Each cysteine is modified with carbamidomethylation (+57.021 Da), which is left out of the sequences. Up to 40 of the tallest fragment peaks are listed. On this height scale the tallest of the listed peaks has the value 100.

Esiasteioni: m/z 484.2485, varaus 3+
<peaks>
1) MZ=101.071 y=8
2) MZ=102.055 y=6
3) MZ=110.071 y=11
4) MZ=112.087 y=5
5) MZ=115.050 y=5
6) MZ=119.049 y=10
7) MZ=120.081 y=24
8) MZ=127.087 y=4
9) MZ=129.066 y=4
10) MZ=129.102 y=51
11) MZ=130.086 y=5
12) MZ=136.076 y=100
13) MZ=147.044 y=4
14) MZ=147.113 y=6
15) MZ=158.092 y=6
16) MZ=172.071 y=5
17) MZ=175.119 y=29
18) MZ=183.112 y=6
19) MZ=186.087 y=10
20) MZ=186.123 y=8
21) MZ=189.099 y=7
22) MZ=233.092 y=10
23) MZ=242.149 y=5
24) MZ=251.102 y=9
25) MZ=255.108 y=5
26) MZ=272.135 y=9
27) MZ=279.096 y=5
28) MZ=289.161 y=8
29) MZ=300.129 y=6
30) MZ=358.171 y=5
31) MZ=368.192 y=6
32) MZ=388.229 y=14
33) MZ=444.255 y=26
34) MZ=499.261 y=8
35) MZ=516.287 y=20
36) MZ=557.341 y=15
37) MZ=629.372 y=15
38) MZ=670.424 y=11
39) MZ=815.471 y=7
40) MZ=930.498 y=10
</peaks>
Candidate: YDGGKDSVLQVNR, probability 0.99
Formula: C61H99N19O22
Matched intensity: 54%
Bonds covered: 8 of 12
Measured neutral mass: 1449.724 Da
Labelled peaks:
<peaks>
1) MZ=101.071 y=8 assignment=imm Q
2) MZ=102.055 y=6 assignment=unassigned
3) MZ=110.071 y=11 assignment=unassigned
4) MZ=112.087 y=5 assignment=imm R-NH3
5) MZ=115.050 y=5 assignment=internal GG
6) MZ=119.049 y=10 assignment=unassigned
7) MZ=120.081 y=24 assignment=unassigned
8) MZ=127.087 y=4 assignment=unassigned
9) MZ=129.066 y=4 assignment=unassigned
10) MZ=129.102 y=51 assignment=unassigned
11) MZ=130.086 y=5 assignment=unassigned
12) MZ=136.076 y=100 assignment=imm Y
13) MZ=147.044 y=4 assignment=unassigned
14) MZ=147.113 y=6 assignment=unassigned
15) MZ=158.092 y=6 assignment=y1-NH3
16) MZ=172.071 y=5 assignment=unassigned
17) MZ=175.119 y=29 assignment=y1
18) MZ=183.112 y=6 assignment=unassigned
19) MZ=186.087 y=10 assignment=unassigned
20) MZ=186.123 y=8 assignment=internal GK
21) MZ=189.099 y=7 assignment=unassigned
22) MZ=233.092 y=10 assignment=unassigned
23) MZ=242.149 y=5 assignment=internal LQ
24) MZ=251.102 y=9 assignment=a2
25) MZ=255.108 y=5 assignment=unassigned
26) MZ=272.135 y=9 assignment=y2-NH3
27) MZ=279.096 y=5 assignment=b2
28) MZ=289.161 y=8 assignment=y2
29) MZ=300.129 y=6 assignment=unassigned
30) MZ=358.171 y=5 assignment=internal DGGK
31) MZ=368.192 y=6 assignment=unassigned
32) MZ=388.229 y=14 assignment=y3
33) MZ=444.255 y=26 assignment=unassigned
34) MZ=499.261 y=8 assignment=y4-NH3
35) MZ=516.287 y=20 assignment=y4
36) MZ=557.341 y=15 assignment=unassigned
37) MZ=629.372 y=15 assignment=y5
38) MZ=670.424 y=11 assignment=unassigned
39) MZ=815.471 y=7 assignment=y7
40) MZ=930.498 y=10 assignment=y8
</peaks>

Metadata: Proteolysis: trypsin. MS/MS fragmentation: HCD.